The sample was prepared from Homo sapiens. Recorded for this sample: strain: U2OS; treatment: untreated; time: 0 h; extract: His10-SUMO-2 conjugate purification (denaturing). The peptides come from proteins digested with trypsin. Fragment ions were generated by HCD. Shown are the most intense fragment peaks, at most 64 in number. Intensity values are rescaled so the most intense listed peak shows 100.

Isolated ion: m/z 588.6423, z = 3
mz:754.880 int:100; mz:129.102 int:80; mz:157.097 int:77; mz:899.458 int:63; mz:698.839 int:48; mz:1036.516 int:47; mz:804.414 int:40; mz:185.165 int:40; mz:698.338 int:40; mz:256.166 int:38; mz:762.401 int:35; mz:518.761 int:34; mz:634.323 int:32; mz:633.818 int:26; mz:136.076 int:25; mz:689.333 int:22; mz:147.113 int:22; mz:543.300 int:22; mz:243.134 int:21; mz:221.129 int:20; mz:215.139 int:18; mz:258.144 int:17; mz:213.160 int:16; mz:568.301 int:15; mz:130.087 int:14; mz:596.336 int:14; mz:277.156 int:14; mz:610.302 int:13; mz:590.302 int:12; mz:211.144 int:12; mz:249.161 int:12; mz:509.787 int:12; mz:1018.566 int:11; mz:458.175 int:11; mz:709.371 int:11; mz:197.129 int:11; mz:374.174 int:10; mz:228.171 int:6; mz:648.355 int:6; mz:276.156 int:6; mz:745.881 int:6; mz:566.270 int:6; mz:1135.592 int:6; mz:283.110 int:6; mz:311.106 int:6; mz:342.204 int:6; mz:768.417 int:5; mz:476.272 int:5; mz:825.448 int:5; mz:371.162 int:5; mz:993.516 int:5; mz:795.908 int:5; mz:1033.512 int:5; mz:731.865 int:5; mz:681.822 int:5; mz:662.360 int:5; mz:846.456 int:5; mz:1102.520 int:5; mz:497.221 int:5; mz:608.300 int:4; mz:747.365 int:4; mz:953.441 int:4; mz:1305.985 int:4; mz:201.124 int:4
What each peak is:
147.11,y1
276.16,y2
476.27,y4
648.36,y6
762.40,y7
899.46,y8
1036.52,y9
518.76,y9^2
1135.59,y10
568.30,y10^2
633.82,y11^2
698.34,y12^2
754.88,y13^2
804.41,y14^2
157.10,b1
256.17,b2
130.09,y1-NH3
258.14,y2-H2O
689.33,y12-H2O^2
745.88,y13-H2O^2
795.91,y14-NH3^2
129.10,a1
228.17,a2
185.17,internal-VL-CO
201.12,internal-SL
213.16,internal-VL
215.14,internal-LE-CO
243.13,internal-LE
342.20,internal-VLE
374.17,internal-LEM
497.22,internal-EMVH
634.32,y11^2+i
698.84,y12^2+i
Rank 1: (carb)-LVLEMVHHNTASLEK - 0.99
Modifications: carbamylation on the N-terminus
Molecular formula: C76H126N22O24S
Theoretical neutral mass: 1762.9036 Da
Share of listed intensity explained: 76%
Bond coverage: 12 of 14
From protein: Tyrosine-protein kinase BAZ1B (BAZ1B, Q9UIG0)
Location: 87-101
Species: Homo sapiens
Neutral mass: 1762.905 Da